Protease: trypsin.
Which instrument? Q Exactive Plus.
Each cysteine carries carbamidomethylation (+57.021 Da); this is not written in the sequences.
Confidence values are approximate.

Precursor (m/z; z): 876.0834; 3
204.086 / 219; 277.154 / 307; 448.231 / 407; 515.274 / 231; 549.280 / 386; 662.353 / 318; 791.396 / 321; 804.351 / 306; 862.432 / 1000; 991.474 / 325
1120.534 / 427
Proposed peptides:
- LYAATAVIESPGGEM(+15.99)EEAELTSWR (confidence 0.85)
Theoretical neutral mass: 2625.2268 Da | Error: +0.6 ppm | Explained intensity: 89% | Cleavages seen: 9 of 23 | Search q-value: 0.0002 | Measured neutral mass: 2625.228 Da
Ions assigned: 448.231 is y3; 549.280 is y4; 662.353 is y5; 791.396 is y6; 862.432 is y7; 991.474 is y8; 1120.534 is y9; 804.351 is y14++; 277.154 is b2